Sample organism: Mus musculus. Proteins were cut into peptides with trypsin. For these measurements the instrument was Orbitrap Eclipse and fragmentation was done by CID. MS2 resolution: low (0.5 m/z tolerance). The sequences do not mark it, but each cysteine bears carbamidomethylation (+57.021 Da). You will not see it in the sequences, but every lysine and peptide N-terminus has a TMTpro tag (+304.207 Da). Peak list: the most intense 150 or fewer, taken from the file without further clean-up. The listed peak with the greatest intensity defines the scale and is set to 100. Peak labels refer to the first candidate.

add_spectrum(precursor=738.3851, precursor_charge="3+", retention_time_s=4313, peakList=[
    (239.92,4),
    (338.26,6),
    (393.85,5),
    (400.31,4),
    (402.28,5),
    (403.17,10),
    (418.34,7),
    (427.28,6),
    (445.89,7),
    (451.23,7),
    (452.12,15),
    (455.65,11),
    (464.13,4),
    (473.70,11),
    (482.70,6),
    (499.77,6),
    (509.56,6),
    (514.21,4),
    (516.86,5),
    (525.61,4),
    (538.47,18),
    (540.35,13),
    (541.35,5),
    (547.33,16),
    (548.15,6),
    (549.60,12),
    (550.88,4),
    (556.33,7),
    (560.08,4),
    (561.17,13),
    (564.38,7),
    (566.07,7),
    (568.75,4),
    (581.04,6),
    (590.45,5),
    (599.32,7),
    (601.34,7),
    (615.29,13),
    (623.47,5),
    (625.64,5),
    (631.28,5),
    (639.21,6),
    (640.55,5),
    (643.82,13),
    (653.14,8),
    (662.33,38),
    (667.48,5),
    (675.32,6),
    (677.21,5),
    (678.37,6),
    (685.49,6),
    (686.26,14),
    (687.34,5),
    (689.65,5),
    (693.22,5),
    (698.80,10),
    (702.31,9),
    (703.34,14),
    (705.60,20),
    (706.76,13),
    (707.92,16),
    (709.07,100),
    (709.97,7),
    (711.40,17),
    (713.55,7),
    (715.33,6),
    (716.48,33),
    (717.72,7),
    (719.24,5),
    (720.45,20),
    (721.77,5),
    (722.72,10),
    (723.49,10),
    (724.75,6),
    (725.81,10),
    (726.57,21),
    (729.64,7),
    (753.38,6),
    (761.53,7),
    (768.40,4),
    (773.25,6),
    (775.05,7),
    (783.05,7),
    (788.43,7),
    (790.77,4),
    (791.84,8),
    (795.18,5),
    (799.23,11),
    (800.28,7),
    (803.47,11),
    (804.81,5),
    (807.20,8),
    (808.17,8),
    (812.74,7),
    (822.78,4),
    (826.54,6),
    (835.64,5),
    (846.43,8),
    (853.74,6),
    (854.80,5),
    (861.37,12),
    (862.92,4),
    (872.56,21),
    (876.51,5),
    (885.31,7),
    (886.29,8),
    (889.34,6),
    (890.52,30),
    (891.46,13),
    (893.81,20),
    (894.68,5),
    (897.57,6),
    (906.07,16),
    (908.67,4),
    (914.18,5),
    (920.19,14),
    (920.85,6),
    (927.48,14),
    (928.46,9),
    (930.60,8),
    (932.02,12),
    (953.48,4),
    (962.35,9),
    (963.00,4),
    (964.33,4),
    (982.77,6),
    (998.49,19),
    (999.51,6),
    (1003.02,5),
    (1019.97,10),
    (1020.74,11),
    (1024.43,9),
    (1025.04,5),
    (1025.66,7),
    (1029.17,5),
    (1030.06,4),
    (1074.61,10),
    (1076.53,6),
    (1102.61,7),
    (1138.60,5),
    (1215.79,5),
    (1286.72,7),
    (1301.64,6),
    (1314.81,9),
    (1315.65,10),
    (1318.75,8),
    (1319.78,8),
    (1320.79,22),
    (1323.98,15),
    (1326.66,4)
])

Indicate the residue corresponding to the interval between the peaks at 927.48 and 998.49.
The difference is 71.01, which corresponds to alanine (A), residue mass 71.04.

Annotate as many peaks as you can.
y3 at 403.17 | b1 at 418.34 | y8²⁺ at 499.77 | y4 at 540.35 | y4 isotope at 541.35 | b2 at 547.33 | b2 isotope at 548.15 | b9²⁺ at 643.82 | y11²⁺ at 662.33 | b10²⁺ at 707.92 | b4 at 803.47 | b5-H2O at 872.56 | b5 at 890.52 | b5 isotope at 891.46 | b13²⁺ at 906.07 | y7 at 927.48 | y7 isotope at 928.46 | y8 at 998.49 | y8 isotope at 999.51 | b15²⁺ at 1019.97 | a7 at 1074.61 | b7 at 1102.61 | b9 at 1286.72

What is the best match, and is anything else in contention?
LEQQSPDIAQCVHLDR - 99%

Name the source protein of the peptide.
S-adenosylmethionine synthase isoform type-1 (Mat1a, Q91X83), residues 111 to 126.